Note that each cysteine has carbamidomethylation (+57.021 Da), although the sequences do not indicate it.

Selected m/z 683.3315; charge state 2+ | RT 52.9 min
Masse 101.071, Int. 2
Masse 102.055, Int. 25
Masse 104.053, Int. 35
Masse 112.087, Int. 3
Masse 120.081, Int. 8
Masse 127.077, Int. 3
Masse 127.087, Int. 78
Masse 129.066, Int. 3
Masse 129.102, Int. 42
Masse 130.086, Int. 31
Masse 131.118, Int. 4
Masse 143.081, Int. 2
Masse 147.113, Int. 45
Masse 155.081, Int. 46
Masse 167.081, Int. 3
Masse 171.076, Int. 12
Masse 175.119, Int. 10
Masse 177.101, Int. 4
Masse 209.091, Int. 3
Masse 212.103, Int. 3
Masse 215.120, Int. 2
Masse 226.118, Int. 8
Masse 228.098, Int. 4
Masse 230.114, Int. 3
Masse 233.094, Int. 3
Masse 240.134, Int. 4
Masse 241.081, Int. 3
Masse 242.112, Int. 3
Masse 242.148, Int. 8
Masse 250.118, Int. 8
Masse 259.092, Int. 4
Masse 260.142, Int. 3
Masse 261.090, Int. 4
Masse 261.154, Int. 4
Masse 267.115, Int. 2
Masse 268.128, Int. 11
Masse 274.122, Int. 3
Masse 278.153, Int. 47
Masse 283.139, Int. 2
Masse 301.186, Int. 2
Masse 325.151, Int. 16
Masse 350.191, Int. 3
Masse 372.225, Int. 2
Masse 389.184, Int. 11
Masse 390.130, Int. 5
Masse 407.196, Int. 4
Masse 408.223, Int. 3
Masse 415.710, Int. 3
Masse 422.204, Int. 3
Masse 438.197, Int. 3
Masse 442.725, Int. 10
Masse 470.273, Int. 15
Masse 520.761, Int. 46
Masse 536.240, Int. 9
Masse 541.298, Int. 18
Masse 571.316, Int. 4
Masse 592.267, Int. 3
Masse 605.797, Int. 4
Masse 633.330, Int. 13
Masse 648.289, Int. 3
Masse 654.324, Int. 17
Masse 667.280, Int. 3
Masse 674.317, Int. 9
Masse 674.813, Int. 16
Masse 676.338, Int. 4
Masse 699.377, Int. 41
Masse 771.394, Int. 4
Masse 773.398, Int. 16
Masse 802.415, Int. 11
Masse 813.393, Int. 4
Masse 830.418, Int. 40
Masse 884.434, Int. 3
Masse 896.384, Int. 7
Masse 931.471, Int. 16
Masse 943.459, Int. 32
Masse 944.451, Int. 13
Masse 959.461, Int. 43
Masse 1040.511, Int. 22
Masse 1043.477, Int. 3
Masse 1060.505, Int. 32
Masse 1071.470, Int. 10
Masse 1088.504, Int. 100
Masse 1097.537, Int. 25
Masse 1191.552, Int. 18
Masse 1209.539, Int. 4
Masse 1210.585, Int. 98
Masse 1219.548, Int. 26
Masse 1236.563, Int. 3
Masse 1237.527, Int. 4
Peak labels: 147.113 y1 +K, 278.153 y2 +M, 407.196 y3 +E, 536.240 y4 +E, 667.280 y5 +M, 896.384 y7 +TQ, 1209.539 y10 +ALE, 470.273 b4, 571.316 b5 +T, 699.377 b6 +Q, 350.191 b6^2, 830.418 b7 +M, 415.710 b7^2, 959.461 b8 +E, 1088.504 b9 +E, 1219.548 b10 +M, 129.102 y1-H2O, 130.086 y1-NH3, 260.142 y2-H2O, 389.184 y3-H2O, 813.393 b7-NH3, 1071.470 b9-NH3, 931.471 a8, 1060.505 a9, 1191.552 a10, 674.317 prec-H2O^2, 674.813 prec-NH3^2, 212.103 TQ-H2O internal, 230.114 TQ internal, 233.094 ME-CO internal, 241.081 EE-H2O internal, 259.092 EE internal, 261.090 ME internal, 390.130 MEE internal, 101.071 Q immonium, 102.055 E immonium, 104.053 M immonium, 112.087 R-NH3 immonium
Top candidate: RALETQMEEMK (confidence 99%)
Mods: none; Chemical formula: C55H96N16O20S2; Explained intensity: 52%; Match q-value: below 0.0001; Organism: Mus musculus; Measured neutral mass: 1364.648 Da

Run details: Organism of origin: Mus musculus. The sample: material: inferior vena cava tissue; time: postoperative day 7. Digestion of the proteins employed trypsin. The mass spectrometer was Q Exactive HF.